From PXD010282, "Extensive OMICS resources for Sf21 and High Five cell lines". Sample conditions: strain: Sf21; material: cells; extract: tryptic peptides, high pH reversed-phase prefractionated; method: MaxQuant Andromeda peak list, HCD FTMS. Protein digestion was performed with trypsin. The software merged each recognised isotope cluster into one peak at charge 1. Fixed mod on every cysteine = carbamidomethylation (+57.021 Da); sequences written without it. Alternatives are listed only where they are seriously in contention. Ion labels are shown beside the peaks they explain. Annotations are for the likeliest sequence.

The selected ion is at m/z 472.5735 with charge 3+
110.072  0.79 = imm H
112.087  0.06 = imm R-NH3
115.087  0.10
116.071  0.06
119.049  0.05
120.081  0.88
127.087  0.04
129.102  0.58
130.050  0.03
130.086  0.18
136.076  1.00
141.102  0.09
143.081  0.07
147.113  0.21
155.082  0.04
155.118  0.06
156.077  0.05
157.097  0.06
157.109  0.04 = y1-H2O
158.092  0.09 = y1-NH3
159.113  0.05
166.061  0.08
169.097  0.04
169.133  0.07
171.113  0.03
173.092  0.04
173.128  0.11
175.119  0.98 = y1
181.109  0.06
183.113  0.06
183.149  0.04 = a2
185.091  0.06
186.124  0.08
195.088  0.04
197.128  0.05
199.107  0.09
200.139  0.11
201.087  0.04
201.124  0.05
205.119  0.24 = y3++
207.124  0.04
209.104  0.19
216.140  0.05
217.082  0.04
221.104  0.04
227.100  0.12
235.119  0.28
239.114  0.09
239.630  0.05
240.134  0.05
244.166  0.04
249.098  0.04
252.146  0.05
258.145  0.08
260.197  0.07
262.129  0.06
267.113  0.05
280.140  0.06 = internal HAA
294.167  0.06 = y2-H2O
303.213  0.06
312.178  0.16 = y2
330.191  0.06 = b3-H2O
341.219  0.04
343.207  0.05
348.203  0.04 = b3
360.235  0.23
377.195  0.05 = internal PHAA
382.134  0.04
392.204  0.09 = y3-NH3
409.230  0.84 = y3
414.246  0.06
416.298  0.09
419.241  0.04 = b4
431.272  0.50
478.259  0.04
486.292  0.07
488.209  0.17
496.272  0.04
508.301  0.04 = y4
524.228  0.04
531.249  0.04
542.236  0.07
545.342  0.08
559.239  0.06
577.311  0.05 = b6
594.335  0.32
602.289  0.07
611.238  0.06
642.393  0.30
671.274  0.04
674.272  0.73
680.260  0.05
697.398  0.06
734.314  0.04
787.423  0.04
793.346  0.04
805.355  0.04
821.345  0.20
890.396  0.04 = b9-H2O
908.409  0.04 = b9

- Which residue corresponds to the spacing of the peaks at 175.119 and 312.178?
  The interval measures 137.059 and matches histidine (H), residue mass 137.059.

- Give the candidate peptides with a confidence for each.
  1) LPHAASEDSVPHR (confidence 0.99)

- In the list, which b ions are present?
  b3, b4, b6 and b9.

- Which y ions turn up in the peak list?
  y1, y2, y3 and y4.